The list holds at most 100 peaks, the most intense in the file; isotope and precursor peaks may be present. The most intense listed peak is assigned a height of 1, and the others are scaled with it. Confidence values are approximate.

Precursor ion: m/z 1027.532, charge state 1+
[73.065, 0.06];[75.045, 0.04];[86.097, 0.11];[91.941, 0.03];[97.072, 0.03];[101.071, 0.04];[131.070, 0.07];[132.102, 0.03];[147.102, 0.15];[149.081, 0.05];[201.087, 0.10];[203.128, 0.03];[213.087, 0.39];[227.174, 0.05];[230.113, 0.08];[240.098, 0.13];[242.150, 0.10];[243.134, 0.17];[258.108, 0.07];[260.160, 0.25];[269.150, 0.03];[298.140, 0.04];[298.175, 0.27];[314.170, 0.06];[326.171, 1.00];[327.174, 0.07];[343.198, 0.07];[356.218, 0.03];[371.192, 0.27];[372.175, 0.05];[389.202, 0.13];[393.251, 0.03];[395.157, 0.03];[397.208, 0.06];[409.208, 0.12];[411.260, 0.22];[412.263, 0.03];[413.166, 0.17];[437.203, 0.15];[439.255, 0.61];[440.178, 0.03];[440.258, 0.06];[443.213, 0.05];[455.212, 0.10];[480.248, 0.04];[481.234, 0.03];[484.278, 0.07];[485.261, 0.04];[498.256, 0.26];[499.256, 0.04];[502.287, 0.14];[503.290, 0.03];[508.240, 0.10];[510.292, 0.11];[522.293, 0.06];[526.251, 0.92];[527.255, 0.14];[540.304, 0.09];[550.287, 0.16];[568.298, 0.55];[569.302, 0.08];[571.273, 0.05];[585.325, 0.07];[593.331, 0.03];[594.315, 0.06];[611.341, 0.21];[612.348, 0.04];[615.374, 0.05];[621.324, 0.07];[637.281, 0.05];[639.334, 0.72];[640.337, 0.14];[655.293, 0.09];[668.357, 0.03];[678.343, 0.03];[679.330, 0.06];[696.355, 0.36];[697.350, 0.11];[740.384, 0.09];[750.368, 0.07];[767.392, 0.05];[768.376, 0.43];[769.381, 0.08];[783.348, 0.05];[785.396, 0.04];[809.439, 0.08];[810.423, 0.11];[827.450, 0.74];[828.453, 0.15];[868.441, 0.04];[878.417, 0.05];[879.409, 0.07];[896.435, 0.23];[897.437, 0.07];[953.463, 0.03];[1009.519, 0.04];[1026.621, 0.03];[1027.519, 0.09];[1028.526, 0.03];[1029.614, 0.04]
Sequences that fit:
  AEPDIIEQL (confidence 0.99)
PTMs: none
Calculated mass: 1026.5233 Da
Cleavages seen: 7 of 8
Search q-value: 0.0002
Protein: Kelch-like protein 7 (KLHL7, Q8IXQ5)
Protein positions: 90-98
Protein's organism: Homo sapiens
Precursor neutral mass: 1026.525 Da
Order not shown by the fragments: A1-E2
Fragment annotation: 326.17 internal PDI | 526.25 b5+ | 827.45 y7+ | 639.33 b6+ | 439.26 internal PDII | 568.30 internal PDIIE | 768.38 b7+ | 696.36 internal PDIIEQ | 371.19 y3-H2O+ | 498.26 a5+ | 260.16 y2+ | 896.44 b8+ | 611.34 a6+ | 413.17 b4+ | 828.45 y7+ 13C | 502.29 y4+ | 640.34 b6+ 13C | 527.26 b5+ 13C | 389.20 y3+ | 86.10 imm L/I | 810.42 y7-NH3+ | 508.24 b5-H2O+ | 455.21 internal EPDI | 201.09 b2+ | 242.15 y2-H2O+ | 740.38 a7+ | 769.38 b7+ 13C | 809.44 y7-H2O+ | 569.30 internal PDIIE 13C | 750.37 b7-H2O+ | 897.44 b8+ 13C | 621.32 b6-H2O+ | 879.41 b8-NH3+ | 484.28 y4-H2O+ | 327.17 internal PDI 13C | 440.26 internal PDII 13C | 615.37 y5+ | 878.42 b8-H2O+ | 485.26 y4-NH3+ | 1009.52 prec-H2O+ | 101.07 imm Q | 298.14 b3+ | 612.35 a6+ 13C | 499.26 a5+ 13C | 868.44 a8+ | 356.22 internal IIE | 132.10 y1+ | 395.16 b4-H2O+ | 503.29 y4+ 13C

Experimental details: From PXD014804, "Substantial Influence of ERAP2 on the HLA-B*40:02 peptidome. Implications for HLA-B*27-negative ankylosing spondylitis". Source organism: Homo sapiens. Recorded for this sample: strain: HMy2.C1R transfected with HLA-B*40:02; material: B lymphoblastoid cells; extract: HLA class I-bound peptides (W6/32 immunoaffinity, acid elution). The peptides were measured without protease digestion. Peptides were fragmented with HCD and the spectra were recorded on Q Exactive.